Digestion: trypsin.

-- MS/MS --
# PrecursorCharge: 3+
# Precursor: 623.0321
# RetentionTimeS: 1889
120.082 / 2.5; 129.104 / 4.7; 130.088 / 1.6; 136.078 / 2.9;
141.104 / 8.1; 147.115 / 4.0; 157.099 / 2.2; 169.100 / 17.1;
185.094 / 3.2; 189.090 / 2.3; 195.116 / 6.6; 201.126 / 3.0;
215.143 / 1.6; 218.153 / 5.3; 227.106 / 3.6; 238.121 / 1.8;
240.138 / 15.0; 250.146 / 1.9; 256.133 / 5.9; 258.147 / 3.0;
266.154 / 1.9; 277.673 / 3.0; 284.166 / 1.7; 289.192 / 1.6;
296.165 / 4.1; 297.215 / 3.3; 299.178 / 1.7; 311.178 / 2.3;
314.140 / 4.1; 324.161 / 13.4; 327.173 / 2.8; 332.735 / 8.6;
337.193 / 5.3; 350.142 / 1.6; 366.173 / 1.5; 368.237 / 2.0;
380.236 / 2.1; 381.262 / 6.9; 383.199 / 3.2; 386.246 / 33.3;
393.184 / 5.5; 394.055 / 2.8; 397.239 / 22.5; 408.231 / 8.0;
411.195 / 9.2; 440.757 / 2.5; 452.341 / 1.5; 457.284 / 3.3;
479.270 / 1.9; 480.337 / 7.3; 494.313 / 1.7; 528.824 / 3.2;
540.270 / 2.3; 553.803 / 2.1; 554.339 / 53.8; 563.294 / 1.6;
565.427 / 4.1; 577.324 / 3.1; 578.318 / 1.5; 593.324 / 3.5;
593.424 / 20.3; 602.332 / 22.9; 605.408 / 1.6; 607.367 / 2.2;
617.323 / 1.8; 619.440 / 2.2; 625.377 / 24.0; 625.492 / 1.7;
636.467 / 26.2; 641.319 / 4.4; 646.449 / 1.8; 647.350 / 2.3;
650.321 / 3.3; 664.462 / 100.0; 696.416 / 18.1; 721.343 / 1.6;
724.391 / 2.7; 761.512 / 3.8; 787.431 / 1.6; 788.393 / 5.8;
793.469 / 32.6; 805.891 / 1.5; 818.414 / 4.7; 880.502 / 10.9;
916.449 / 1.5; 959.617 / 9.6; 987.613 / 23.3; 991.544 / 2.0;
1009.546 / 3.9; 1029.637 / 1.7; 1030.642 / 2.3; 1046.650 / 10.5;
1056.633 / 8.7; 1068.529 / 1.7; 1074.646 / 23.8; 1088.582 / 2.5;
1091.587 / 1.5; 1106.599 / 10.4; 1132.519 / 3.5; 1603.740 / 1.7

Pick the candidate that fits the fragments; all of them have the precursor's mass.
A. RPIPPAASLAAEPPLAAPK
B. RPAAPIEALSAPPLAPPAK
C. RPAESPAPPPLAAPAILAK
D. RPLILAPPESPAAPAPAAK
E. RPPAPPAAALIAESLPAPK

D (RPLILAPPESPAAPAPAAK). Matched fragment ions of the b and y series: 2 for A, 2 for B, 2 for C, 26 for D and 1 for E.

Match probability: 0.99
Ions assigned: 664.462 [b(6)], 554.339 [y(6)], 386.246 [y(4)], 793.469 [y(9)], 636.467 [a(6)], 625.377 [y(7)], 1074.646 [b(10)], 987.613 [b(9)], 602.332 [y(13)²⁺], 397.239 [y(9)²⁺], 593.424 [b(5)], 696.416 [y(8)], 169.100 [int AP], 240.138 [int PAA], 324.161 [int PPE], 880.502 [y(10)], 1046.650 [a(10)], 1106.599 [y(12)], 959.617 [a(9)], 411.195 [int PPES], 1056.633 [b(10)-H2O], 332.735 [b(6)²⁺], 141.104 [int AP-CO], 408.231 [int PAAPA], 480.337 [b(4)], 381.262 [b(7)²⁺], 195.116 [int PP], 256.133 [int SPA], 218.153 [y(2)], 337.193 [int PAAP], 129.104 [y(1)-H2O], 565.427 [a(5)], 314.140 [int PES], 147.115 [y(1)], 1009.546 [y(11)], 761.512 [b(7)], 227.106 [int PE], 593.324 [y(13)-H2O²⁺], 297.215 [b(5)²⁺], 457.284 [y(5)], 528.824 [b(10)-H2O²⁺], 185.094 [int SP], 201.126 [y(2)-NH3], 277.673 [y(6)²⁺], 327.173 [int SPAA], 440.757 [y(10)²⁺], 1088.582 [y(12)-H2O], 311.178 [int AAPA], 157.099 [int SP-CO], 553.803 [y(12)²⁺], 991.544 [y(11)-H2O], 368.237 [y(4)-H2O], 266.154 [int APP], 646.449 [b(6)-H2O], 238.121 [int SPA-H2O], 494.313 [b(9)²⁺], 130.088 [y(1)-NH3], 605.408 [int PLILAP], 289.192 [y(3)], 452.341 [a(4)]